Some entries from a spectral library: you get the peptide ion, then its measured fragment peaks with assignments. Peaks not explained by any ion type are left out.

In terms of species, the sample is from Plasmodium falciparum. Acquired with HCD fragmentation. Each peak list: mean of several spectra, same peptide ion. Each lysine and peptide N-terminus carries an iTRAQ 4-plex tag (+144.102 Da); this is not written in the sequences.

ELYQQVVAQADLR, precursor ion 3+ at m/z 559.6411
288.204=1000 y2
673.365=933 y6
772.433=928 y7
806.419=677 b5
550.301=584 b3
678.360=510 b4
387.237=381 b2
602.327=309 y5
101.071=300 imm. Q
136.076=277 imm. Y
175.119=256 y1
905.487=189 b6
474.269=172 y4
871.503=169 y8
522.307=140 a3
143.118=134 VA-CO internal
200.104=105 AQ internal
271.178=98 y2-NH3
403.230=79 y3
585.301=71 y5-NH3
778.426=70 a5
650.365=66 a4
292.662=56 y5-H2O 2+
171.113=55 VA internal
257.125=55 QQ internal
299.172=53 VAQ internal
789.392=48 b5-NH3
Probability: 99%

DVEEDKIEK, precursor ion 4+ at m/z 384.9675
502.760=1000 b6 2+
420.256=543 y2
460.785=451 y5 2+
102.055=435 imm. E
525.306=409 y6 2+
403.270=366 y4 2+
493.754=323 b6-H2O 2+
488.247=316 b3
359.202=271 b2
291.213=215 y1
402.243=214 y2-H2O
533.339=146 y3
617.289=120 b4
145.109=112 tag ion
559.303=112 b7 2+
732.317=91 b5
260.136=67 b1
517.274=59 EDK internal
550.295=50 b7-H2O 2+
580.825=44 y7-H2O 2+
388.231=38 DK internal
267.172=38 y3 2+
599.276=38 b4-H2O
Probability: 99%

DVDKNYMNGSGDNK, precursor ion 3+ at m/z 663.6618
721.359=1000 y6
405.257=921 y2
512.271=762 b6 2+
474.231=597 b3
291.214=547 y1
430.739=503 b5 2+
646.325=483 y5-H2O
577.791=312 b7 2+
388.232=234 y2-NH3
657.987=212 p-NH3 3+
577.306=179 y4
260.136=178 b1
145.108=128 tag ion
136.075=95 imm. Y
373.717=77 b4 2+
Probability: 99%